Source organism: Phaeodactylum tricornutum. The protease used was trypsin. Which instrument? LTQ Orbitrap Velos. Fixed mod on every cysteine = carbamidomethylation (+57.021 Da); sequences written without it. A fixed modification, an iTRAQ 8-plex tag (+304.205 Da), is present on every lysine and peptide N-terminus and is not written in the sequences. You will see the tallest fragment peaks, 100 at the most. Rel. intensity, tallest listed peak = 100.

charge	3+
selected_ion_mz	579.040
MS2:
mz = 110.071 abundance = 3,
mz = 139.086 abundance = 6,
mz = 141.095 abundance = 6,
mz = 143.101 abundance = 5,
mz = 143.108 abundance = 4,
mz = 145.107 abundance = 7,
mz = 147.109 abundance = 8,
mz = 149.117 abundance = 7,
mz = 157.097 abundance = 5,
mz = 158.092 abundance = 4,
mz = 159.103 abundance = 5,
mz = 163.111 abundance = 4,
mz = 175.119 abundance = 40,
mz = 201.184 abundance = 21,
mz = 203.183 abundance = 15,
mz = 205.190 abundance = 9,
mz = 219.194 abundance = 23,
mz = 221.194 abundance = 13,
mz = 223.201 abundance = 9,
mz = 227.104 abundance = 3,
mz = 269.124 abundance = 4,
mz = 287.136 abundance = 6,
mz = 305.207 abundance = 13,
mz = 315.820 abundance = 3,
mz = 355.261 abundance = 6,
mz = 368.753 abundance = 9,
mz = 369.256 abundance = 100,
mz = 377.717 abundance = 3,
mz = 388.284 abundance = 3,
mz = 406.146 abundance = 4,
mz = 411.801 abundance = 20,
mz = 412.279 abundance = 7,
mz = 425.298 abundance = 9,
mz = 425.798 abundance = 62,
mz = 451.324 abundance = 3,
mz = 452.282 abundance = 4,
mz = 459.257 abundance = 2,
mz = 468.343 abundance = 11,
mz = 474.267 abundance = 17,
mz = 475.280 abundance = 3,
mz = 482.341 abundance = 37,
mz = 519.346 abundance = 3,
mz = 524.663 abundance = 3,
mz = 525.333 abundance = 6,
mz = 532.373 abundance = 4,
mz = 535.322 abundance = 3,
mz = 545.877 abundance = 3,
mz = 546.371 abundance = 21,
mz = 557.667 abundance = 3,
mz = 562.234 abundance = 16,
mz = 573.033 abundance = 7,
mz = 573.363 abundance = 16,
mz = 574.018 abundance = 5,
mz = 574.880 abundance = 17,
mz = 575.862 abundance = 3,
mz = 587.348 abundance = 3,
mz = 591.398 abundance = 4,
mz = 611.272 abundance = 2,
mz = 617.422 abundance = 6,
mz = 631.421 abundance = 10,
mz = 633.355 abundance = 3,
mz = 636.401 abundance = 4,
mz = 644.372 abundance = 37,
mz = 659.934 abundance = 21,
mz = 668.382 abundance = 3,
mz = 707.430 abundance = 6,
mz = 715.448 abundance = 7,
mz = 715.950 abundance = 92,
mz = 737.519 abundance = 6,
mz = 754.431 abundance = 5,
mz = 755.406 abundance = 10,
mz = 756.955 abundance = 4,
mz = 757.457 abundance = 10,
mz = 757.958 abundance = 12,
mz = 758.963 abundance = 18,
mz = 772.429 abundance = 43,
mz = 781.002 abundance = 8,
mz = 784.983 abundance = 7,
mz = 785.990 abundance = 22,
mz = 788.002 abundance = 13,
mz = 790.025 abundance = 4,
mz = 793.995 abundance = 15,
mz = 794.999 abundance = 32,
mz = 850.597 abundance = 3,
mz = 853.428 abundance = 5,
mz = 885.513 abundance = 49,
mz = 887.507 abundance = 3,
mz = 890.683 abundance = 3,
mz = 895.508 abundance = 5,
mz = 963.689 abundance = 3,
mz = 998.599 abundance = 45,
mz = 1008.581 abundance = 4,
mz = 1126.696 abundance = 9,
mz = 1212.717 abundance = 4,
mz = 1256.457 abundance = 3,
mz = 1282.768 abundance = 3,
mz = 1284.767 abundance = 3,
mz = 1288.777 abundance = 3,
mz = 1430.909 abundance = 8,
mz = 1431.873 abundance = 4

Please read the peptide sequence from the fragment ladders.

In neutral form, the 3+ precursor at m/z 579.040 has a mass of 1734.098 Da.

With water plus a proton (19.018) as the starting point, the y ladder from the C-terminus reads:
y1 175.119: +156.101 = R
y? 474.267: +299.148 = a mass that would fit L/I + W
y? 587.348: +113.081 = L/I
y? 644.372: +57.024 = G
y? 772.429: +128.057 = Q
y? 885.513: +113.084 = L/I
y? 998.599: +113.086 = L/I
Step from the last y ion to MH+: 736.51 = K(+304.21) with the terminal +304.21

The b series is read from the N-terminus and starts from a proton (1.007):
b1 737.519: +736.512 = K(+304.21) with the terminal +304.21
b2 850.597: +113.078 = L/I
b3 963.689: +113.092 = L/I

These steps get as far as KLLQGL(299.148 Da)R, leaving the gaps open. L is written for L/I.

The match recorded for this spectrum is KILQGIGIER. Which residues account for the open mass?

The gap of 299.148 is GIE, calculated 299.148.
Whole peptide: calculated 1734.098 Da, measured 1734.098.

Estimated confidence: firm
Matched peaks: [(158.09, "y1-17"), (175.12, "y1"), (287.14, "y2-17"), (369.26, "b1^2+"), (377.72, "y7-18^2+"), (425.80, "b2^2+"), (474.27, "y4"), (482.34, "b3^2+"), (546.37, "b4^2+"), (573.03, "precursor-18^3+"), (573.36, "precursor-17^3+"), (574.88, "b5^2+"), (587.35, "y5"), (631.42, "b6^2+"), (644.37, "y6"), (659.93, "b7^2+"), (737.52, "b1"), (754.43, "y7-18"), (755.41, "y7-17"), (772.43, "y7"), (781.00, "b9^2+"), (850.60, "b2"), (885.51, "y8"), (963.69, "b3"), (998.60, "y9")]